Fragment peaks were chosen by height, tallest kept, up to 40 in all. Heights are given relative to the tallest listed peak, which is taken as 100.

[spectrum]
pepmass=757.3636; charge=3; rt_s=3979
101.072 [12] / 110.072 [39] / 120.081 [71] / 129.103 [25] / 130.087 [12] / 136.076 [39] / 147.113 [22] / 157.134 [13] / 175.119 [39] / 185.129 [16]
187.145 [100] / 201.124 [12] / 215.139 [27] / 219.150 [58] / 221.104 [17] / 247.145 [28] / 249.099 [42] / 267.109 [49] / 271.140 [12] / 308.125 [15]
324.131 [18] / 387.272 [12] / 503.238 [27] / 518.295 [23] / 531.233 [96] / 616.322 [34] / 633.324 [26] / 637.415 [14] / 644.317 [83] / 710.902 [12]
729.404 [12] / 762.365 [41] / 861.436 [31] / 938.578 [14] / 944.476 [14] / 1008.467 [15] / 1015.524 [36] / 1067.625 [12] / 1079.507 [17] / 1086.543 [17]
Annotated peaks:
y1	175.119
y4	518.295
y5	633.324
y6	762.365
y7	861.436
y8	1008.467
y9	1079.507
b2	267.109
b3	324.131
y8-CH4SO	944.476
y10-CH4SO	1086.543
b2-H2O	249.099
imm. H	110.072
Assignment: EHGPESGK(gg)ALAAM(ox)VEDLTER
ID confidence: 90%
Elemental formula: C93H152N28O36S | Theoretical neutral mass: 2269.0645 Da | Explained intensity: 31% | Bond coverage: 9 of 19 | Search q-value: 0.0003 | Species: Homo sapiens | Residues whose order the peaks leave open: E1-H2, P4-A11, L17-E19

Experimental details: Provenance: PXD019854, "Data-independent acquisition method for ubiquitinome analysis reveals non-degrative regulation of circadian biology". Species: Homo sapiens. Recorded for this sample: strain: U2OS; material: cells; treatment: MG132 (proteasome inhibitor); dose: 10 µM; time: 4 h; medium: DMEM with 10% fetal bovine serum; extract: diGly (K-ε-GG) antibody enrichment; fraction: pool P2. Digestion: trypsin. Spectra were acquired by HCD fragmentation; the instrument was Q Exactive.